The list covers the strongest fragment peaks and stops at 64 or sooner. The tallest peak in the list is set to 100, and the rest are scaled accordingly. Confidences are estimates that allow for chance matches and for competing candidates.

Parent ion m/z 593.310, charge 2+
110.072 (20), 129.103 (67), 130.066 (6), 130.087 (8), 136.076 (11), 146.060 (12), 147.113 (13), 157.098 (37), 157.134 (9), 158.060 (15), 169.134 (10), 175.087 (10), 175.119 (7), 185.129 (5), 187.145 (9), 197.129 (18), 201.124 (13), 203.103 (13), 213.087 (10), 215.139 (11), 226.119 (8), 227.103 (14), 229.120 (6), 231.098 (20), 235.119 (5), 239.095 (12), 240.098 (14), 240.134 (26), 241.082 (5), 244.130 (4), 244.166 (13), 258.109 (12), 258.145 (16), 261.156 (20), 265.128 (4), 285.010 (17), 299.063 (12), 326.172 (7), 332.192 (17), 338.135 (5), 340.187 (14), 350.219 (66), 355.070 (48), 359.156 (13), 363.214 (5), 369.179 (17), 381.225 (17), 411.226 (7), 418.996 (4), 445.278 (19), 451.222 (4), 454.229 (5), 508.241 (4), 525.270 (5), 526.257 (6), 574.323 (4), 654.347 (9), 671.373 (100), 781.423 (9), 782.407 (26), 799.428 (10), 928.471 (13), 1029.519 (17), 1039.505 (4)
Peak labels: 147.113 y1 | 261.156 y2 | 332.192 y3 | 445.278 y4 | 574.323 y5 | 671.373 y6 | 799.428 y7 | 928.471 y8 | 1029.519 y9 | 157.098 b1 | 258.145 b2 | 1039.505 b9 | 130.087 y1-NH3 | 244.130 y2-NH3 | 654.347 y6-NH3 | 781.423 y7-H2O | 782.407 y7-NH3 | 240.134 b2-H2O | 369.179 b3-H2O | 129.103 a1 | 157.134 int LA-CO | 185.129 int LA | 203.103 int TE-CO | 213.087 int TE-H2O | 226.119 int QP | 227.103 int PE | 231.098 int TE | 240.098 int EQ-H2O | 258.109 int EQ | 340.187 int PEL | 359.156 int TEQ | 411.226 int PELA | 525.270 int PELAN
Peptide call: [Carbamyl]-LTEQPELANK - very high
Modifications: carbamylation on the N-terminus
Cleavages seen: 9 of 9
Source protein: Dihydrofolate reductase (DHFR, P00374)
Protein's organism: Homo sapiens
Observed mass: 1184.605 Da

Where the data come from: Species: Homo sapiens. The sample: strain: HEK293T; material: cells; method: Q Exactive, data-dependent MS/MS. Protein cleavage by trypsin. Fragmented using HCD.